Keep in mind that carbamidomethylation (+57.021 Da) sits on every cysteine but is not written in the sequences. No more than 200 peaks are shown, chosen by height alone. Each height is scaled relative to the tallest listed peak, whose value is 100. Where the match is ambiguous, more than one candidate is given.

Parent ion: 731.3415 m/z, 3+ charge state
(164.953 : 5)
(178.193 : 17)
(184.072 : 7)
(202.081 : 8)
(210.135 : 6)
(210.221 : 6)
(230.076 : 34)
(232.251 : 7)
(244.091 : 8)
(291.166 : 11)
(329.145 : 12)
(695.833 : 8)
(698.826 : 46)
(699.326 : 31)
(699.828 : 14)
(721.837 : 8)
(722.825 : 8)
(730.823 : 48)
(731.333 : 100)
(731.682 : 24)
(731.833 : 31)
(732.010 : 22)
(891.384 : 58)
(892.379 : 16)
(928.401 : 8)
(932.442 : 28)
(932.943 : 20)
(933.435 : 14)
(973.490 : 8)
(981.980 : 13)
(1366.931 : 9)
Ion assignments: 202.081 -> a(2), 230.076 -> b(2), 244.091 -> internal DQ, 291.166 -> y(3), 329.145 -> b(3), 695.833 -> y(12)++, 891.384 -> y(8), 932.442 -> y(16)++, 932.943 -> y(16)++ M+1, 981.980 -> y(17)++
Peptide call: NDVSEEKDQKKPENEMSGK (prob. 90%)
Mods: none
Elemental formula: C88H146N26O37S
Calculated monoisotopic mass: 2191.0063 Da
Precursor mass error: -1.6 ppm
Matched intensity: 31%
Source protein: LIM and calponin homology domains-containing protein 1 (LIMCH1, Q9UPQ0)
Location: 686-704
Protein's organism: Homo sapiens
Precursor neutral mass: 2191.003 Da

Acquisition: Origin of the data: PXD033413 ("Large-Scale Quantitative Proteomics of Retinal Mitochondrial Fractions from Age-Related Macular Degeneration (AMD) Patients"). Species sampled: Homo sapiens. Conditions of this sample: material: retinal pigment epithelium, organelle-enriched fraction; clinical group: no AMD (Minnesota Grading System stage 1). The protease used was trypsin. MS used: Orbitrap Fusion Lumos.